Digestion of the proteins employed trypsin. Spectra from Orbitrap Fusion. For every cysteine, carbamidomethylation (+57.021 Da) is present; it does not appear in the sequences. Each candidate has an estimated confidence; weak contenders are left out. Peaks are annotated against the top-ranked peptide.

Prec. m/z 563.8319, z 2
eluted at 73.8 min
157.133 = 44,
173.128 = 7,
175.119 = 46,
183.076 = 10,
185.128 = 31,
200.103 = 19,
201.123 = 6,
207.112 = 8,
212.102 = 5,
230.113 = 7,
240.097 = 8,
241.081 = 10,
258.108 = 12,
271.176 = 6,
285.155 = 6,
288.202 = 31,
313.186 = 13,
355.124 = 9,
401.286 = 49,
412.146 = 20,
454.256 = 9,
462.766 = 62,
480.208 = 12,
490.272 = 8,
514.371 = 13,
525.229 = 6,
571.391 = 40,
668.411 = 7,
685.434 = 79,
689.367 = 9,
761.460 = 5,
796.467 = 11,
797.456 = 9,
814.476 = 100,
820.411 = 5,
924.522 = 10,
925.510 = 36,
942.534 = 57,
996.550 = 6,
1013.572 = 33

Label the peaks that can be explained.
y1+ +R	175.119
y2+ +I	288.202
y3+ +L	401.286
y4+ +L	514.371
y5+ +G	571.391
y6+ +N	685.434
y7+ +E	814.476
y8+ +Q	942.534
y9+ +A	1013.572
b2+ +LA	185.128
b3+ +Q	313.186
y2-NH3+	271.176
y6-NH3+	668.411
y7-H2O+	796.467
y7-NH3+	797.456
y8-H2O+	924.522
y8-NH3+	925.510
y8-H2O++	462.766
y9-NH3+	996.550
a2+	157.133
internal AQ	200.103
internal QE-CO	230.113
internal QE-H2O	240.097
internal QE	258.108
internal NGL	285.155

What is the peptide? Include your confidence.
LAQENGLLIR
Probability: 0.99